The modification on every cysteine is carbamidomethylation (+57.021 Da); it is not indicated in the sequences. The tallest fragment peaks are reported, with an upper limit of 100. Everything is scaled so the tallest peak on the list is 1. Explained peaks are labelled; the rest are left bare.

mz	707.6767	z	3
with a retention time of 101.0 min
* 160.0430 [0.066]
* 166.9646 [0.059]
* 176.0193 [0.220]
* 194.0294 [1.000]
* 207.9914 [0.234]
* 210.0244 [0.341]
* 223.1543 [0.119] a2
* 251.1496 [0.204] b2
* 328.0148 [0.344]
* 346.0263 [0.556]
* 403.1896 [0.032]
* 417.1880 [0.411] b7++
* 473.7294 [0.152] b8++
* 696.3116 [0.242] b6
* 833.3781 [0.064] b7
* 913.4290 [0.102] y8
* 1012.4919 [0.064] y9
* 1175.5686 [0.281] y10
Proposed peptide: HLDGICHIYVSQHADLDK
How sure: 90%
Competing matches: nothing close
Elemental formula: C92H141N27O29S | Backbone bonds with an ion: 6 of 17 | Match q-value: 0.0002 | Protein: Gamma-glutamyl phosphate reductase (proA, Q88DL4) | Position in protein: 227-244 | Protein's organism: Pseudomonas putida | Neutral mass: 2120.008 Da | Residues whose order the peaks leave open: H1-L2, D3-C6, S11-K18

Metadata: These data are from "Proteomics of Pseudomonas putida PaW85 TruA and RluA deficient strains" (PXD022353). Sample: Pseudomonas putida KT2440. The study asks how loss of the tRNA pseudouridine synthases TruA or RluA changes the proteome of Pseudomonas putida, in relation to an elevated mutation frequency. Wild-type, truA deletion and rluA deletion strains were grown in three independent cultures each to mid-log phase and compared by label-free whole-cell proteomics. Sample details: strain: PaW85 (KT2440 isogenic); material: whole cells; genotype: truA deletion; medium: M9 glucose + casamino acids; time: mid-log phase. Digestion was done with trypsin. Instrument = LTQ Orbitrap XL.